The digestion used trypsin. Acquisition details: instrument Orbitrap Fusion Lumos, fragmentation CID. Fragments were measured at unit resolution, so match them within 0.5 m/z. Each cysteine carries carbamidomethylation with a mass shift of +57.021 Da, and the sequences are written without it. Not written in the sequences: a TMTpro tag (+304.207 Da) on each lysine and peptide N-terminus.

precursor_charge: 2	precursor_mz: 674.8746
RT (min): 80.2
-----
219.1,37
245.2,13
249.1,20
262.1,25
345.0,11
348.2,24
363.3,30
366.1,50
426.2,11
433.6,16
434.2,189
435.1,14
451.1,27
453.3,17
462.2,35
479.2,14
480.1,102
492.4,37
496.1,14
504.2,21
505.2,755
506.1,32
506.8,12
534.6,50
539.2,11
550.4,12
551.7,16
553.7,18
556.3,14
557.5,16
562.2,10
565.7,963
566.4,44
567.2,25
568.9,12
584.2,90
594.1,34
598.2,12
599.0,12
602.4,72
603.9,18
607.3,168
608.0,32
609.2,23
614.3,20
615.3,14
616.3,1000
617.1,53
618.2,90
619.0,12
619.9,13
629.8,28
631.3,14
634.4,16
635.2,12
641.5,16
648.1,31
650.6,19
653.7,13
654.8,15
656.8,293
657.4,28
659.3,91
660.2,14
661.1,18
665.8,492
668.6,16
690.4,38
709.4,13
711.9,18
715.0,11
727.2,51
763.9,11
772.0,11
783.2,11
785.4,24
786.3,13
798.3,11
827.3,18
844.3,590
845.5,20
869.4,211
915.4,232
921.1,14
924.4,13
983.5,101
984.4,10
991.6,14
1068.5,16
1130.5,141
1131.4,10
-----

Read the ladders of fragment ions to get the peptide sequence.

Since the precursor at m/z 674.8746 has charge 2+, its neutral mass is 1347.735 Da.

We read the y series from the C-terminus, starting from water plus a proton (19.018):
y2 219.1: +200.1 = tentatively A + E, or L/I + S, or T + V, order unknown
y3 366.1: +147.0 = F
y4 480.1: +114.0 = N
y6 690.4: +210.3 = tentatively L/I + P, order unknown
y8 844.3: +153.9 = tentatively G + P, order unknown
y9 915.4: +71.1 = A
Remaining mass between the last y ion and MH+: 433.3 = E with the terminal +304.21

b ions in order from the N-terminus, measured from a proton (1.007):
b1 434.2: +433.2 = E with the terminal +304.21
b2 505.2: +71.0 = A
b3 602.4: +97.2 = P
b4 659.3: +56.9 = G
b6 869.4: +210.1 = tentatively L/I + P, order unknown
b7 983.5: +114.1 = N
b8 1130.5: +147.0 = F
Between the last b ion and the whole peptide (MH+ - H2O): 200.2 = tentatively A + E, or L/I + S, or T + V, order unknown

These singly charged ions give only part of the sequence: EAPG(210.1 Da)NF(200.1 Da).

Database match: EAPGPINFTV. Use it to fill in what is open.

PI accounts for the 210.1 gap (calc. 210.137).
TV accounts for the 200.1 gap (calc. 200.116).
Peptide mass: 1347.736 Da (calculated).

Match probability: 99%
Assignments: y2+ 219.1; y3+ 366.1; y4+ 480.1; y6+ 690.4; y8+ 844.3; y9+ 915.4; b1+ 434.2; b2+ 505.2; b3+ 602.4; b4+ 659.3; b6+ 869.4; b7+ 983.5; b8+ 1130.5; y3-H2O+ 348.2; y4-H2O+ 462.2; b3-H2O+ 584.2; p-H2O++ 665.8; b1+ M+1 435.1; b2+ M+1 506.1; b4+ M+1 660.2; y8+ M+1 845.5; b7+ M+1 984.4; b8+ M+1 1131.4